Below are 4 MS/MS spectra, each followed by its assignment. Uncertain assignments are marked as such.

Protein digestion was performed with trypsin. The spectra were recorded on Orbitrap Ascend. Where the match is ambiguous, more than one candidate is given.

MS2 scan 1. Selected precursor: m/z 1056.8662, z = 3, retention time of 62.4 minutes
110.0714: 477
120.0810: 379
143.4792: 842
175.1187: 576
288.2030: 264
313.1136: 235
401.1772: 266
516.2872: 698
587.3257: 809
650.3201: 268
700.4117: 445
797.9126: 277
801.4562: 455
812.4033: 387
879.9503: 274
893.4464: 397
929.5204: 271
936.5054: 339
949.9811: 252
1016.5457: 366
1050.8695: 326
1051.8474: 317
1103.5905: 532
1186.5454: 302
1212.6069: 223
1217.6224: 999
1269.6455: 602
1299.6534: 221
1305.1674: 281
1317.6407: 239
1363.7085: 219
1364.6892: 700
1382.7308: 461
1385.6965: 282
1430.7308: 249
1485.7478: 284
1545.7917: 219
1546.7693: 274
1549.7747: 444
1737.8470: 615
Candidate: QSNAPSLSNFASLISTGQFNSSQTLANNLR with an M+1 precursor
Reliability: almost certain, 99%
Bonds covered: 14 of 29
Peak annotations: 175.1187 = y1, 288.2030 = y2, 516.2872 = y4, 587.3257 = y5, 700.4117 = y6, 801.4562 = y7, 929.5204 = y8, 1016.5457 = y9, 1217.6224 = y11, 1364.6892 = y12, 1549.7747 = y14, 1737.8470 = y16, 401.1772 = b4, 1317.6407 = b13, 1430.7308 = b14, 313.1136 = b3-NH3, 1186.5454 = b12-H2O, 120.0810 = immonium F

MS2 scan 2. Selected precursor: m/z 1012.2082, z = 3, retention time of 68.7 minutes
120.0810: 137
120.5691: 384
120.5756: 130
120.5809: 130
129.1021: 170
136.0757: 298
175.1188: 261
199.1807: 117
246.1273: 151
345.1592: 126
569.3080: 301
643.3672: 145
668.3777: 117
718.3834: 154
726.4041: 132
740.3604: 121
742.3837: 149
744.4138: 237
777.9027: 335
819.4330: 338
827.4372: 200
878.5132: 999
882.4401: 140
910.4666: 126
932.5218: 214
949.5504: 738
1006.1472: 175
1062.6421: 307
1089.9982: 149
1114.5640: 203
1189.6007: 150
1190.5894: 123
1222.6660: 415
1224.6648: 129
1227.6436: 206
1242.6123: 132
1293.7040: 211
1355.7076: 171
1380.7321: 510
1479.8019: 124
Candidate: LLSTLDTPSADIQQAVSAC[Carbamidomethyl]IAPLVFQFK with an M+1 precursor
Reliability: almost certain, 99%
Bonds covered: 14 of 27
Peak annotations: 569.3080 = y4, 668.3777 = y5, 878.5132 = y7, 949.5504 = y8, 1062.6421 = y9, 1222.6660 = y10, 1293.7040 = y11, 1380.7321 = y12, 1479.8019 = y13, 643.3672 = b6, 744.4138 = b7, 1114.5640 = b11, 1227.6436 = b12, 1355.7076 = b13, 129.1021 = y1-H2O, 932.5218 = y8-NH3, 726.4041 = b7-H2O, 199.1807 = a2, 345.1592 = int(AC[Carbamidomethyl]I), 120.0810 = immonium F

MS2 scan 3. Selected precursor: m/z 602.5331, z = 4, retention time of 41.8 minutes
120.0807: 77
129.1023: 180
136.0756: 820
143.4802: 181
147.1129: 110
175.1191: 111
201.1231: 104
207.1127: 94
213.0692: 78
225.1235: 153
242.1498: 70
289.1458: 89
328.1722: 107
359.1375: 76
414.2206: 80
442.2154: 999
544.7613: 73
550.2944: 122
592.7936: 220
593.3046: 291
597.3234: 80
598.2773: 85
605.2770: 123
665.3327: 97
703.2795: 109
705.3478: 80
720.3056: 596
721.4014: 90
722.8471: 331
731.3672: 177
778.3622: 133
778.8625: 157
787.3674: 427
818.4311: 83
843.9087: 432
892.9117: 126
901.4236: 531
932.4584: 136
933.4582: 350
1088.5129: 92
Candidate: RGNNYDLEDLQHDDKPWYK with an M+1 precursor
Reliability: almost certain, 99%
Bonds covered: 11 of 18
Peak annotations: 147.1129 = y1, 593.3046 = y4, 721.4014 = y5, 1088.5129 = y8, 544.7613 = y8²⁺, 665.3327 = y10²⁺, 722.8471 = y11²⁺, 787.3674 = y12²⁺, 843.9087 = y13²⁺, 901.4236 = y14²⁺, 328.1722 = b3, 442.2154 = b4, 605.2770 = b5, 720.3056 = b6, 129.1023 = y1-H2O, 778.3622 = y12-H2O²⁺, 892.9117 = y14-NH3²⁺, 703.2795 = b6-NH3, 414.2206 = a4, 242.1498 = int(LQ), 136.0756 = immonium Y, 778.8625 = y12-H2O²⁺+i

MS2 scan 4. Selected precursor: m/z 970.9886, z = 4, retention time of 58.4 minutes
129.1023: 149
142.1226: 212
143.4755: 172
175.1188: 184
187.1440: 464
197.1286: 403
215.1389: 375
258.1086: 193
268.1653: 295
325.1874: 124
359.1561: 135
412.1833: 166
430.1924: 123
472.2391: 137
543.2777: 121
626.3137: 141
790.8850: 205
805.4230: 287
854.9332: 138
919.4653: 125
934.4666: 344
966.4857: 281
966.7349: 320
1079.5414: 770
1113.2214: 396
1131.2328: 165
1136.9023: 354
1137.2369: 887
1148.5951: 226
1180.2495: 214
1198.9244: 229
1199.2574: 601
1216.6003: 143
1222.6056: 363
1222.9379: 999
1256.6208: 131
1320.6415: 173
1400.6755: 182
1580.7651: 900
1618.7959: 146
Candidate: LTAGEATPINLTNHSYFNLNKPYGDTIEGTEIMVR with an M+1 precursor
Reliability: more likely than not, 80%
Peak annotations: 175.1188 = y1, 805.4230 = y7, 934.4666 = y8, 1148.5951 = y10, 1320.6415 = y12, 1580.7651 = y14, 790.8850 = y14²⁺, 854.9332 = y15²⁺, 1618.7959 = y28²⁺, 1079.5414 = y28³⁺, 1113.2214 = y29³⁺, 1136.9023 = y30³⁺, 1198.9244 = y32³⁺, 1222.6056 = y33³⁺, 215.1389 = b2, 472.2391 = b5, 543.2777 = b6, 197.1286 = b2-H2O, 268.1653 = b3-H2O, 325.1874 = b4-H2O, 626.3137 = b7-H2O, 187.1440 = a2, 966.4857 = parent-NH3⁴⁺, 258.1086 = int(AGE), 359.1561 = int(TAGE), 966.7349 = parent-NH3⁴⁺+i, 1137.2369 = y30³⁺+i, 1199.2574 = y32³⁺+i, 1222.9379 = y33³⁺+i